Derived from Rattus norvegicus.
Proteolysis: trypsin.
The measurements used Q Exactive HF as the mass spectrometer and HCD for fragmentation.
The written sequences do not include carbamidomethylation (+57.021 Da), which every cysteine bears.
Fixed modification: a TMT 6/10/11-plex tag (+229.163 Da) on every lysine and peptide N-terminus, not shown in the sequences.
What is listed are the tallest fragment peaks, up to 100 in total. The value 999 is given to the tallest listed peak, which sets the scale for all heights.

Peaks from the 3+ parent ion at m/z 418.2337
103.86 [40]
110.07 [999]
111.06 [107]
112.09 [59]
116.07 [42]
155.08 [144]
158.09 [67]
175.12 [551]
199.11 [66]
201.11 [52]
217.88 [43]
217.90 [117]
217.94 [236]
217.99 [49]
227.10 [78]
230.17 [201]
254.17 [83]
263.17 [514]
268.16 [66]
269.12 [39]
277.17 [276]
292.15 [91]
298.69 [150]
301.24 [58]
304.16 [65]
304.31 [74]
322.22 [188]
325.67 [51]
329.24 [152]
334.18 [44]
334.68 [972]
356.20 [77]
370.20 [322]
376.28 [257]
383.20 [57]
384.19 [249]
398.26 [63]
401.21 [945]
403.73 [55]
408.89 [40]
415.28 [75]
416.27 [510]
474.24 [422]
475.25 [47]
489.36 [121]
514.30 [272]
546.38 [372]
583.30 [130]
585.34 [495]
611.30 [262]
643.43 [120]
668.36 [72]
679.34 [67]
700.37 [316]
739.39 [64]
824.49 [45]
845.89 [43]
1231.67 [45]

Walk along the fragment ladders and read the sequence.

The precursor sits at m/z 418.2337 with charge 3+, so the neutral mass is 1251.679 Da.

From a start of water plus a proton (19.018), the y ions read from the C-terminal end:
y1 175.12: +156.10 = R
y2 304.16: +129.04 = E
y3 401.21: +97.05 = P
y4 514.30: +113.09 = L/I
y5 585.34: +71.04 = A
y6 700.37: +115.03 = D
How far from the last y ion to MH+? 552.32 = a gap (could be H + W, after taking off the terminal +229.16, in either order)

b ladder from the N-terminus, baseline proton = 1.007:
b1 329.24: +328.23 = V with the terminal +229.16
b2 416.27: +87.03 = S
b4 668.36: +252.09 = a gap (could be D + H, in either order)
b5 739.39: +71.03 = A

Between the cleavages of b 416.27 and y 700.37, by the precursor mass: 137.05 = H

Matched to VSHDALPER, 1251.677 Da calc. The masses do not tell L from I, so that choice is not read from the ladders.

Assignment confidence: firm, 99%
Explained peaks: y1 = 175.12, y2 = 304.16, y3 = 401.21, y3^2 = 201.11, y4 = 514.30, y5 = 585.34, y6 = 700.37, b1 = 329.24, b2 = 416.27, b3^2 = 277.17, b4 = 668.36, b4^2 = 334.68, b5 = 739.39, b5^2 = 370.20, y1-NH3 = 158.09, y3-NH3 = 384.19, b2-H2O = 398.26, b3-H2O^2 = 268.16, b4-H2O^2 = 325.67, a1 = 301.24, PE-CO internal = 199.11, PE internal = 227.10, H immonium = 110.07, R-NH3 immonium = 112.09, cleaved tag = 230.17